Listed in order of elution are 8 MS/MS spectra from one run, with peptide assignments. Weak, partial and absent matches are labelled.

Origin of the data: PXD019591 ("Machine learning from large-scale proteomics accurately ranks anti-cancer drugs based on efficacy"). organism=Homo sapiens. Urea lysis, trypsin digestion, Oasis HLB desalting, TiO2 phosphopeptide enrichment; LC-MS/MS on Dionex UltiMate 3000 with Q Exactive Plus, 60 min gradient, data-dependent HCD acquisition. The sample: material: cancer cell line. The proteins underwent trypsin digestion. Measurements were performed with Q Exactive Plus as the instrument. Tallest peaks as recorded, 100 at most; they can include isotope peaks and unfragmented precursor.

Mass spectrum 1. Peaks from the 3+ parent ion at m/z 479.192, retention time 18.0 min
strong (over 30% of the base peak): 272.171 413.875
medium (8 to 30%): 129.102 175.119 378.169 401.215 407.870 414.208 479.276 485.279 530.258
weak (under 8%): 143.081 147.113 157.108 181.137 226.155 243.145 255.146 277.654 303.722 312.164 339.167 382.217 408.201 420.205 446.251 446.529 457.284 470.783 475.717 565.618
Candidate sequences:
1) RKEAS(ph)SS(ph)EEPR (prob. 0.55)
2) RKEAS(ph)S(ph)SEEPR (prob. 0.30)
3) RKEASS(ph)S(ph)EEPR (prob. 0.10)
Localization is not certain.
Protein's organism: Homo sapiens
Peak identities (top candidate):
y1-H2O+	157.108
y1+	175.119
b4++	243.145
y2-NH3+	255.146
y2+	272.171
b5-H3PO4++	277.654
y3+	401.215
precursor-H3PO4+++	446.529
a4+	457.284
b4+	485.279
y4+	530.258

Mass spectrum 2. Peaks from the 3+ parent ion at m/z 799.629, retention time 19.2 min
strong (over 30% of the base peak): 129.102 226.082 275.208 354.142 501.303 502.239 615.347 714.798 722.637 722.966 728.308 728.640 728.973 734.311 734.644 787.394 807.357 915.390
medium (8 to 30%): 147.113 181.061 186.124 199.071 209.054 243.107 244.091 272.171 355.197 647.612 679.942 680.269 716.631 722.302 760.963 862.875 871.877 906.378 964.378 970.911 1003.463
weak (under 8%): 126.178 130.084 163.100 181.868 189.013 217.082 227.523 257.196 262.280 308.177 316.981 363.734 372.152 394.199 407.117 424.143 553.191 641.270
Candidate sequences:
1) ENQSEGKGS(ph)DS(ph)DSEGDNPEKK (prob. 0.45)
2) ENQS(ph)EGKGS(ph)DSDSEGDNPEKK (prob. 0.25)
3) ENQS(ph)EGKGSDS(ph)DSEGDNPEKK (prob. 0.20)
Localization is not certain.
Protein's organism: Homo sapiens
Peak identities (top candidate):
y1-H2O+	129.102
y1-NH3+	130.084
y1+	147.113
int(GK)	186.124
int(SE-H2O)	199.071
int(SE)	217.082
b2-H2O+	226.082
int(NQ)	243.107
b2+	244.091
y2-H2O+	257.196
y2+	275.208
y5++	308.177
b3-H2O+	354.142
int(PEK)	355.197
b3+	372.152
y7++	394.199
y4+	501.303
y9++	502.239
y5+	615.347
y7+	787.394
y18-H3PO4++	964.378
y9+	1003.463

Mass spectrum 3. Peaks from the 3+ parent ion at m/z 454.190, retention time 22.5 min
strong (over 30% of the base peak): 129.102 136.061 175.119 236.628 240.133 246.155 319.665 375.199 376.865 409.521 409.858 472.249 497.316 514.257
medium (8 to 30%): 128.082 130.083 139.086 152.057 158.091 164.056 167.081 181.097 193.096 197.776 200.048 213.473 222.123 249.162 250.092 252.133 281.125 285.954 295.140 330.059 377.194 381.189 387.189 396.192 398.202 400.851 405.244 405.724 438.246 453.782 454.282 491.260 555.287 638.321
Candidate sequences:
1) EKT(ph)PATT(ph)PEAR (prob. 0.60)
2) EKTPAT(ph)T(ph)PEAR (prob. 0.30)
3) EKT(ph)PAT(ph)TPEAR (prob. 0.05)
Localization is not certain.
Protein's organism: Homo sapiens
Peak identities (top candidate):
y1-NH3+	158.091
y1+	175.119
y4++	236.628
b2-H2O+	240.133
y2+	246.155
y3+	375.199
y4+	472.249
y5-H3PO4+	555.287

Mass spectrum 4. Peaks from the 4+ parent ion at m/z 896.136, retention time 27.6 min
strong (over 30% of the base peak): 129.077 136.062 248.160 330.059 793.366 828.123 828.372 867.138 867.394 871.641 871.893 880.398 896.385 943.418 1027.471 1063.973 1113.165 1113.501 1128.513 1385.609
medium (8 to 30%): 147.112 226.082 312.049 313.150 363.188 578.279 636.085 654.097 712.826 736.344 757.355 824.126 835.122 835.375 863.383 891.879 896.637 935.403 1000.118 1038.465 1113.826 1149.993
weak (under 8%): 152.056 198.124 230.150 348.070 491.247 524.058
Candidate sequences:
1) S(ph)SSKDSRPSQAAGDNQGDEAKEQTFSGGTSQDTK (prob. 0.35)
2) SS(ph)SKDSRPSQAAGDNQGDEAKEQTFSGGTSQDTK (prob. 0.15)
3) SSSKDSRPS(ph)QAAGDNQGDEAKEQTFSGGTSQDTK (prob. 0.15)
4) SSSKDS(ph)RPSQAAGDNQGDEAKEQTFSGGTSQDTK (prob. 0.15)
5) other (prob. 0.20)
Localization is not certain.
Peak identities (top candidate):
y1+	147.112
y2-H2O+	230.150
y2+	248.160
int(PSQ)	313.150
y3+	363.188
y4+	491.247
y5+	578.279
y7+	736.344
y14++	757.355
y8+	793.366
b17-H3PO4++	828.372
y9-NH3+	863.383
precursor-H3PO4++++	871.641
precursor-H3PO4++++ M+1	871.893
y9+	880.398
precursor-NH3++++	891.879
y18++	943.418
y10+	1027.471
y11+	1128.513
y13+	1385.609

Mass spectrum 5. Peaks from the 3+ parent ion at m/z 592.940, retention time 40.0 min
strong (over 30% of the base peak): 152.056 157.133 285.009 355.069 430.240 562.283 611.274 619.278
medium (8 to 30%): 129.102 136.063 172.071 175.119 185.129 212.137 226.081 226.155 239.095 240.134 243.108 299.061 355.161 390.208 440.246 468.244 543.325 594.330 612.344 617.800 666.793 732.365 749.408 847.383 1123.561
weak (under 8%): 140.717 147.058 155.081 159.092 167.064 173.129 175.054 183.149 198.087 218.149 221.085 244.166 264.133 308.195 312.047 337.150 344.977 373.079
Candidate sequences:
1) ALNGAEPNYHS(ph)LPSAR (prob. 0.90)
Modified residues: phosphorylation on S11
Explained intensity: 40%
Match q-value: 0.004
Protein's organism: Homo sapiens
Peak identities:
a2+	157.133
y1+	175.119
b2+	185.129
int(NGA)	243.108
int(GAEP)	355.161
y4+	430.240
y5+	543.325
y10-H3PO4++	562.283
y10++	611.274
y6-H3PO4+	612.344
y11-H2O++	666.793
y7-H3PO4+	749.408
y7+	847.383
y10-H3PO4+	1123.561

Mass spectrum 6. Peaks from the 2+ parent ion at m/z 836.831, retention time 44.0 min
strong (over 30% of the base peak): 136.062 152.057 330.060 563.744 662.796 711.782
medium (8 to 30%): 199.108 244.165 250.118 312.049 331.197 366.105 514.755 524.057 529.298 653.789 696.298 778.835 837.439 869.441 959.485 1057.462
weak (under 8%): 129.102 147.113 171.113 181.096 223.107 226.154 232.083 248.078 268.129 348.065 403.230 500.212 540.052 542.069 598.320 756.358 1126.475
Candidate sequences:
1) YSPTS(ph)PTYS(ph)PTSPK (prob. 0.98)
Modified residues: phosphorylation on S5 and phosphorylation on S9
Explained intensity: 45%
Protein's organism: Homo sapiens
Peak identities:
y1-H2O+	129.102
y1+	147.113
int(PT-CO)	171.113
int(PT-H2O)	181.096
int(PT)	199.108
a2+	223.107
y2-H2O+	226.154
y2+	244.165
y3+	331.197
int(PTS(ph))	366.105
y5+	529.298
y10-H3PO4++	563.744
y6-H3PO4+	598.320
y12-H3PO4++	662.796
y6+	696.298
y12++	711.782
y9-H3PO4+	959.485
y9+	1057.462
y10-H3PO4+	1126.475

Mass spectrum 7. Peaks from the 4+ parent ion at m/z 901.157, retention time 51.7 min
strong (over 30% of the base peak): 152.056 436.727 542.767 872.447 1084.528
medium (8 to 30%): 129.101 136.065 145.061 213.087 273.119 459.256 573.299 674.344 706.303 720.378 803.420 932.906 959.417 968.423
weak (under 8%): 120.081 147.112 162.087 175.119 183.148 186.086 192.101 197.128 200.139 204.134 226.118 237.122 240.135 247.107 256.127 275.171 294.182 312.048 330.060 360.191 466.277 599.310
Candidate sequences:
1) YT(ph)LENKEEGSLSDTEADAVSGQLPDPTTNPSAGK (prob. 0.25)
2) YTLENKEEGS(ph)LSDTEADAVSGQLPDPTTNPSAGK (prob. 0.25)
3) YTLENKEEGSLS(ph)DTEADAVSGQLPDPTTNPSAGK (prob. 0.25)
4) YTLENKEEGSLSDT(ph)EADAVSGQLPDPTTNPSAGK (prob. 0.10)
Localization is not certain.
Protein's organism: Homo sapiens
Peak identities (top candidate):
y1-H2O+	129.101
int(GS)	145.061
y1+	147.112
int(GQ)	186.086
y2+	204.134
int(PD)	213.087
b2-H3PO4+	247.107
int(PSA)	256.127
int(SGQ)	273.119
y3+	275.171
b3-H3PO4+	360.191
y9++	436.727
y5+	459.256
y11++	542.767
y6+	573.299
y12++	599.310
y7+	674.344
y9+	872.447
b17-H3PO4++	932.906
b18-H3PO4++	968.423
y11+	1084.528

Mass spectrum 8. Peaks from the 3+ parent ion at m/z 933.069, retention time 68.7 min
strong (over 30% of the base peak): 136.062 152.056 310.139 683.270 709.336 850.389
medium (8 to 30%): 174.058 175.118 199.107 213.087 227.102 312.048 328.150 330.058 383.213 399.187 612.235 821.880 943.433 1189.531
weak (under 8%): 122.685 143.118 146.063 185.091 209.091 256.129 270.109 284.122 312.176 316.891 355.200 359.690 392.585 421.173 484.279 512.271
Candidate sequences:
1) (ac)-MEPETALWGPDLQGPEQS(ph)PNDAHR (prob. 0.90)
Modified residues: acetylation on the N-terminus and phosphorylation on S18
Explained intensity: 52%
Protein's organism: Homo sapiens
Peak identities:
a1+	146.063
b1+	174.058
y1+	175.118
int(GPD)	270.109
int(GPE)	284.122
int(PET-H2O)	310.139
y2+	312.176
int(PET)	328.150
y3+	383.213
int(PETA)	399.187
int(PETAL)	512.271
b5-H2O+	612.235
b6-H2O+	683.270
y6+	709.336
y15-H3PO4++	821.880
y16-H3PO4++	850.389
y17-H3PO4++	943.433
y11-H3PO4+	1189.531